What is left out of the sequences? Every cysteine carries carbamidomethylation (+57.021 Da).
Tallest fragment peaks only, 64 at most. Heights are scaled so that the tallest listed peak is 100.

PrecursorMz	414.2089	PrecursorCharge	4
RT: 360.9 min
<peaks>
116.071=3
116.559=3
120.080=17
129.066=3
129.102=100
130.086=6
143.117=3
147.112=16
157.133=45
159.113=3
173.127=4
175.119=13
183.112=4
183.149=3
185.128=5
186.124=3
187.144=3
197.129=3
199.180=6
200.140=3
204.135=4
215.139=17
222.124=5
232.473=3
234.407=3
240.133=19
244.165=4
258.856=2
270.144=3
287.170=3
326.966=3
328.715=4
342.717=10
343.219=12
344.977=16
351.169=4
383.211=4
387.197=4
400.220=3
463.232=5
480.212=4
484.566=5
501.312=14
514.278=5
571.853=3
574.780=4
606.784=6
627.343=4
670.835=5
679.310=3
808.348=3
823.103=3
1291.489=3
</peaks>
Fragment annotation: y1 +K 147.112 | y2 +G 204.135 | y3 +M[Oxidation] 351.169 | y4 +E 480.212 | y6 +AQ 679.310 | y7 +E 808.348 | y10++ +FEK 606.784 | y11++ +K 670.835 | b2 +AI 185.128 | y1-H2O 129.102 | y1-NH3 130.086 | y2-H2O 186.124 | y3-CH4SO 287.170 | y10-CH4SO++ 574.780 | a2 157.133 | F immonium 120.080
Peptide matches:
* AIEKFEKEAQEM[Oxidation]GK [almost certain, 99%]
PTMs: oxidation on M12; Monoisotopic mass: 1652.8080 Da; Mass error: -0.9 ppm; Explained intensity: 53%

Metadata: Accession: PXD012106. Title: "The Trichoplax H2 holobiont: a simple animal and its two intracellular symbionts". Sample organism: Trichoplax sp. H2. Conditions of this sample: material: whole animals. Proteolytic enzyme: trypsin. Precursors were fragmented using HCD; instrument: Q Exactive.